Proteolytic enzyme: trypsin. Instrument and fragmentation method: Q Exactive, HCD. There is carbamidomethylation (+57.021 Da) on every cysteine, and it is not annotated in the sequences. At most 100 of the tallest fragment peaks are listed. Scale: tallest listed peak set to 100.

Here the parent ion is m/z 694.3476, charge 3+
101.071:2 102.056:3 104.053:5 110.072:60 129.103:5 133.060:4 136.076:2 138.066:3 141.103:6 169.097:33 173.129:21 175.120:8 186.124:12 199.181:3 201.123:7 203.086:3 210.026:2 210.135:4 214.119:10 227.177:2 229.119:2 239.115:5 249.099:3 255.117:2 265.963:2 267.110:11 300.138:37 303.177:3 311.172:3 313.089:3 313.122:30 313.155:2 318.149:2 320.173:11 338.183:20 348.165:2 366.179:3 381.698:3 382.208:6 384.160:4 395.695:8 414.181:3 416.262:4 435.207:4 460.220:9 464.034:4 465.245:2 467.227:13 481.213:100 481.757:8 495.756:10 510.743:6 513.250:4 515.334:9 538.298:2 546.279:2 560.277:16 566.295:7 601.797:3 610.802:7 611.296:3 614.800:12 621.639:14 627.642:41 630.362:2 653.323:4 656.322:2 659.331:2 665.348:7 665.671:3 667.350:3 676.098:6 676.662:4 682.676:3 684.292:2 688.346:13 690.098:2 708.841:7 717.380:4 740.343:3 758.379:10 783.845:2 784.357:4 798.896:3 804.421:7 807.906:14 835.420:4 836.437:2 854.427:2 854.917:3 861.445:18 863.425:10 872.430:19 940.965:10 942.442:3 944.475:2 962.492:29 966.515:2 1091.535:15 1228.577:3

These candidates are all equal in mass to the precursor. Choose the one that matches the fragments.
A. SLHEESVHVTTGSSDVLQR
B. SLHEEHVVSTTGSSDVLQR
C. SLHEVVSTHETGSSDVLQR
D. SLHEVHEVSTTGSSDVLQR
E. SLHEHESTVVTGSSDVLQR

C, i.e. SLHEVVSTHETGSSDVLQR. Count the b and y ions that match: 20 for A, 19 for B, 27 for C, 21 for D and 20 for E.

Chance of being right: 99%
What each peak is:
110.072  immonium H
627.642  y17^3
962.492  y9
173.129  a2
338.183  b3
872.430  y16^2
861.445  y8
560.277  b10^2
1091.535  y10
807.906  y15^2
467.227  b4
688.346  precursor-H2O^3
614.800  y11^2
320.173  b3-H2O
267.110  internal HE
940.965  y17^2
863.425  y16-H2O^2
758.379  y14^2
495.756  b9^2
515.334  y4
175.120  y1
481.757  y9^2
566.295  b5
610.802  b11^2
201.123  b2
708.841  y13^2
804.421  y7
239.115  internal TH
835.420  b8-H2O
717.380  y6
416.262  y3
798.896  y15-H2O^2
366.179  internal HEV
1228.577  y11
249.099  internal HE-H2O
303.177  y2
601.797  b11-H2O^2
102.056  immonium E
348.165  internal HEV-H2O
101.071  immonium Q
546.279  y10^2
229.119  internal EV
630.362  y5
783.845  b15^2
538.298  a5
656.322  y12-H2O^2
465.245  internal HEVV
944.475  y9-H2O